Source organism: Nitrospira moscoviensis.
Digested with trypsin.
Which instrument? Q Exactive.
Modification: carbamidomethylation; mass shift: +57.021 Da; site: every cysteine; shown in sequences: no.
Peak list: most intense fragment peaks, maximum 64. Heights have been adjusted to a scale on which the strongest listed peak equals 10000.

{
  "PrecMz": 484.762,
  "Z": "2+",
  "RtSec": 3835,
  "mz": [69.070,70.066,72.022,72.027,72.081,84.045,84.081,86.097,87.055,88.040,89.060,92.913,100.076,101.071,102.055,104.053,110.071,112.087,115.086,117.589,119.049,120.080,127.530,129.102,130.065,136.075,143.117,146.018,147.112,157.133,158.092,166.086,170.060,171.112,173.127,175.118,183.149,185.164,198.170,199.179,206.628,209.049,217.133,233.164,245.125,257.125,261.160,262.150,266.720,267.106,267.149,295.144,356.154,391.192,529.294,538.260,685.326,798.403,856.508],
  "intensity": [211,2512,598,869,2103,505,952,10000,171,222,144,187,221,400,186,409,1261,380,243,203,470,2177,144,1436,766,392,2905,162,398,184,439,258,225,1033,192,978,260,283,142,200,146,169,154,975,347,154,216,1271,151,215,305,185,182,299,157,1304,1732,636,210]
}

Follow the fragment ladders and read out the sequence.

The precursor ion (m/z 484.762, charge 2+) has a neutral mass of 967.509 Da.

y series from the C-terminal end, starting value H2O + H+ (19.018):
y1 175.118: +156.100 = R
y2 262.150: +87.032 = S
y3 391.192: +129.042 = E
y4 538.260: +147.068 = F
y5 685.326: +147.066 = F
y6 798.403: +113.077 = L/I
Delta (MH+ - last y): 170.11 = tentatively A + V, or G + L/I, order unknown

Partial sequence: [170.11]LFFESR. Leu and Ile weigh the same, so both are written L.

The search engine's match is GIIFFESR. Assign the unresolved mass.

Gap 170.11 -> GI (170.106)
The peptide's calculated mass is 967.513 Da.

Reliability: confident
What each peak is: 84.045 is imm(E-H2O) | 86.097 is imm(L/I) | 102.055 is imm(E) | 112.087 is imm(R-NH3) | 120.080 is imm(F) | 143.117 is a2 | 158.092 is y1-NH3 | 171.112 is b2 | 175.118 is y1 | 233.164 is int(IF-CO) | 245.125 is y2-NH3 | 261.160 is int(IF) | 262.150 is y2 | 267.149 is int(FF-CO) | 295.144 is int(FF) | 391.192 is y3 | 538.260 is y4 | 685.326 is y5 | 798.403 is y6